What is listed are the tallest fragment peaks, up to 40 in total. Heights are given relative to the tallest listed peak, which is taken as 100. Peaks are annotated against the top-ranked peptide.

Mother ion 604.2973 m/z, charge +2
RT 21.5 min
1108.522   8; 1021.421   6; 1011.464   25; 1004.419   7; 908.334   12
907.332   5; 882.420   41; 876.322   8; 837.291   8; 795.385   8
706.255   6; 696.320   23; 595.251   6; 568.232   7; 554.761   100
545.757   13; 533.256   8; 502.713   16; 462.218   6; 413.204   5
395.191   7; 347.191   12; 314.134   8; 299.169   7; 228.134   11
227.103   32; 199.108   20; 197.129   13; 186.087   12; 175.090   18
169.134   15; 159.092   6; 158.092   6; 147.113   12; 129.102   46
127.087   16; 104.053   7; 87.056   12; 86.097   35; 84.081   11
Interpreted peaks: y1 at 147.113; y3 at 347.191; y4 at 462.218; y5 at 533.256; y6 at 696.320; y7 at 795.385; y8 at 882.420; y9 at 1011.464; y10 at 1108.522; y10²⁺ at 554.761; b2 at 197.129; b4 at 413.204; y1-H2O at 129.102; y10-H2O²⁺ at 545.757; b4-H2O at 395.191; a2 at 169.134; int PE-CO at 199.108; int PE at 227.103; int PES at 314.134; immonium K-NH3 at 84.081
Candidate: VPESVYADAEK (0.99)
Modified residues: none
Share of listed intensity explained: 66%
Cleavages seen: 9 of 10
From protein: Proteasome subunit alpha type (PSYICH_LOCUS2210, A0A9P0CDY8)
Residues: 227-237
Precursor neutral mass: 1206.580 Da

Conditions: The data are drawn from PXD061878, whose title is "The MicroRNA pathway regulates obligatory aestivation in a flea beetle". Sample species: Psylliodes chrysocephalus. Experimental condition: material: whole body, adult females (pool of 4). The protease here was trypsin. The peptide ions were fragmented by HCD; the mass spectrometer was Q Exactive.